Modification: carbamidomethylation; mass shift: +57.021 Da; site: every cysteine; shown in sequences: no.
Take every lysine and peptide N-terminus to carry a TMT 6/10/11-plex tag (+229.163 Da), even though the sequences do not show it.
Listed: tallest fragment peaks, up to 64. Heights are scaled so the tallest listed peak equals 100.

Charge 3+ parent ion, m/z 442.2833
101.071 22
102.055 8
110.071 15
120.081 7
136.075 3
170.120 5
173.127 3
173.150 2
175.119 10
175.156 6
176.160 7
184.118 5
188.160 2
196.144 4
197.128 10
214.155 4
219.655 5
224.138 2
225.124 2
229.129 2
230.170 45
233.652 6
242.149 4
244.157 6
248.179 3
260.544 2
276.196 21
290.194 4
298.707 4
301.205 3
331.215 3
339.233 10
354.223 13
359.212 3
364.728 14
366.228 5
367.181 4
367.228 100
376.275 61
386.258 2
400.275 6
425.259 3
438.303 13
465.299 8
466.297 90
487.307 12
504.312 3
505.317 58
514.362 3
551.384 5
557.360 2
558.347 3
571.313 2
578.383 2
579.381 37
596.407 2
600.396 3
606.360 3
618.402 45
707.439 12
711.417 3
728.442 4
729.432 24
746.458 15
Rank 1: HVIQLEK [very high, 99%]
Mods: only the fixed ones
Elemental formula: C55[13C]8H107N13[15N]2O15
Protein match: Chromosome 1 open reading frame 174 (C1orf174, F1P3V9)
Position in protein: 78-84
Observed mass: 1323.828 Da
Stretches of unproven order: none
Matched peaks: Imm-Q = 101.071, Imm-E = 102.055, Imm-H = 110.071, b1 2+ = 184.118, int IQ-CO = 214.155, intact tag = 230.170, b2 2+ = 233.652, int IQ = 242.149, y2-H2O 2+ = 244.157, b3 2+ = 290.194, a1 = 339.233, b4 2+ = 354.223, y4-H2O 2+ = 364.728, b1 = 367.228, y1 = 376.275, a2 = 438.303, b2 = 466.297, y2-H2O = 487.307, y2 = 505.317, a3 = 551.384, b3 = 579.381, y3-H2O = 600.396, y3 = 618.402, b4 = 707.439, y4-NH3 = 729.432, y4 = 746.458

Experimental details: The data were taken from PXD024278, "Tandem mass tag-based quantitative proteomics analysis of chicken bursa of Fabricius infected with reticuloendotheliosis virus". Sample source (organism): Gallus gallus. Recorded for this sample: strain: specific-pathogen-free chicken; material: bursa of Fabricius; fraction: 5. Cleavage enzyme: trypsin. Peptides were fragmented with HCD and the spectra were recorded on Q Exactive Plus.